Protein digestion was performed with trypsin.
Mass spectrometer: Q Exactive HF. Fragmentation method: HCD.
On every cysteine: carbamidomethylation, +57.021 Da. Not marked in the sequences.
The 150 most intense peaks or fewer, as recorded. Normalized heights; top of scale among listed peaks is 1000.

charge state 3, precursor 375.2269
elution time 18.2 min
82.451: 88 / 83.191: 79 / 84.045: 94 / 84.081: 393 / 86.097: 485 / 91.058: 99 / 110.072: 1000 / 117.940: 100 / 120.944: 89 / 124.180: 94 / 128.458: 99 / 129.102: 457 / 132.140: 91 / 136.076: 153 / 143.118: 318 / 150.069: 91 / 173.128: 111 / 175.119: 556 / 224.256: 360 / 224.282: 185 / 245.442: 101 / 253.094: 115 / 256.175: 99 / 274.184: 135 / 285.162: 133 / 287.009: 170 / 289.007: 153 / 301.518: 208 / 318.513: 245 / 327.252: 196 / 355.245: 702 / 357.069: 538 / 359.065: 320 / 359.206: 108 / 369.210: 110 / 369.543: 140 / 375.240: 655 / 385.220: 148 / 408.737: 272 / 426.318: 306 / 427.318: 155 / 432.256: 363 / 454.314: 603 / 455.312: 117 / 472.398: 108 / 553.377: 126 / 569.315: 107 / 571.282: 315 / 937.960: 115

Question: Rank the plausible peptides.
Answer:
  RVVVVADHTK | high, 95%

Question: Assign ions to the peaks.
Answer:
imm K-17: 84.08
imm H: 110.07
y1-18: 129.10
b2: 256.18
a3: 327.25
b3: 355.25
prec-17^3: 369.54
y3: 385.22
a4: 426.32
a4 M+1: 427.32
b4: 454.31
b5: 553.38
y5: 571.28

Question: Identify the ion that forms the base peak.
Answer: What appears at m/z 110.072 is imm H, namely the immonium ion of histidine.

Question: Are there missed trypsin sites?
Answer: 1 missed: after R1.